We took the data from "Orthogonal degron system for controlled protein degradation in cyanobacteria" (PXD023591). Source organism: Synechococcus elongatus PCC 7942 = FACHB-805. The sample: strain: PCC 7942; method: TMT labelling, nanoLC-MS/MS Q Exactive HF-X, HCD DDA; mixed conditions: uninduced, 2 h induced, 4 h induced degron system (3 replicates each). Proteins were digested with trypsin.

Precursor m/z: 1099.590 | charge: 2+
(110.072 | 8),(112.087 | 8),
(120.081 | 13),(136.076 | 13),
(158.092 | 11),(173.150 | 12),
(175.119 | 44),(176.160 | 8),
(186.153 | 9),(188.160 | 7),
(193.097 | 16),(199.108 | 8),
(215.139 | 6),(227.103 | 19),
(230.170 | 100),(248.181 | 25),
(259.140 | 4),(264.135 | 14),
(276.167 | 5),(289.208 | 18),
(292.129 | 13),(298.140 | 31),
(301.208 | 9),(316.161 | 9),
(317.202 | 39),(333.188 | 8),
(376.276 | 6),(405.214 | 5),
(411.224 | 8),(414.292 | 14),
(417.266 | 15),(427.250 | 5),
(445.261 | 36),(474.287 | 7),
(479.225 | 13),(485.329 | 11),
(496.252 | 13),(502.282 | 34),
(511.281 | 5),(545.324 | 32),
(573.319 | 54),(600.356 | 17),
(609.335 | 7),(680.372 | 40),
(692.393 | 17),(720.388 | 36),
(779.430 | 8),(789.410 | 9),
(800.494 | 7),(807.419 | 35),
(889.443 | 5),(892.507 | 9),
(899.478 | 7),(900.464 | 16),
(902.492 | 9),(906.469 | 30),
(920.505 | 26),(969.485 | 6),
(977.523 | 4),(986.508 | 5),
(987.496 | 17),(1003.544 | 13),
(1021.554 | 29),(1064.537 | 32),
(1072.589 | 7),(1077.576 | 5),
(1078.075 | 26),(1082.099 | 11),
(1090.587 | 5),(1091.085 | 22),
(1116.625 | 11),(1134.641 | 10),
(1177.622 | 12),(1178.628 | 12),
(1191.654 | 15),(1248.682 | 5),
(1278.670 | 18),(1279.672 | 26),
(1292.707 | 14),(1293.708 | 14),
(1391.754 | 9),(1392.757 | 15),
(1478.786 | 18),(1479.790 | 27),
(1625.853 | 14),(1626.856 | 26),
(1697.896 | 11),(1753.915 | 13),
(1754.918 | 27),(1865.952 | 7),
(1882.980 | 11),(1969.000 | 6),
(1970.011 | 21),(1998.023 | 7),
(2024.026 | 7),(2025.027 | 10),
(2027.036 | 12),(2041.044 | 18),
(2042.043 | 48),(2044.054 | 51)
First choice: [+229.1629]-SQGAFSLTIGTPEALYGTR, near certain
Modified residues: a TMT 6/10/11-plex tag on the N-terminus; Formula: C95[13C]4H157N24[15N]O31; Matched intensity: 68%; Bonds covered: 17 of 18; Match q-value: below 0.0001; From protein: Amidophosphoribosyltransferase (purF, Q55038); Protein positions: 182-200; Residues the ladder does not order: P12-E13
Fragment matches: y1 (175.119) | y2 (276.167) | y3 (333.188) | y4 (496.252) | y5 (609.335) | y6 (680.372) | y8 (906.469) | y10 (1064.537) | y11 (1177.622) | y12 (1278.670) | y13 (1391.754) | y14 (1478.786) | y15 (1625.853) | y17 (1753.915) | b1 (317.202) | b2 (445.261) | b3 (502.282) | b4 (573.319) | b5 (720.388) | b6 (807.419) | b7 (920.505) | b8 (1021.554) | b9 (1134.641) | b10 (1191.654) | b11 (1292.707) | y1-NH3 (158.092) | y2-NH3 (259.140) | y3-NH3 (316.161) | y4-NH3 (479.225) | y8-NH3 (889.443) | b2-H2O (427.250) | b6-H2O (789.410) | b7-H2O (902.492) | b8-H2O (1003.544) | b9-H2O (1116.625) | a1 (289.208) | a2 (417.266) | a3 (474.287) | a4 (545.324) | a5 (692.393) | a6 (779.430) | a7 (892.507) | p-H2O++ (1090.587) | int. TP (199.108) | int. LT (215.139) | int. PE (227.103) | int. PEA (298.140) | int. ALYG (405.214) | int. PEAL (411.224) | immonium R-NH3 (112.087) | immonium F (120.081) | immonium Y (136.076) | whole tag (230.170) | y11 13C (1178.628) | y12 13C (1279.672) | b11 13C (1293.708) | y14 13C (1479.790) | y15 13C (1626.856) | y17 13C (1754.918)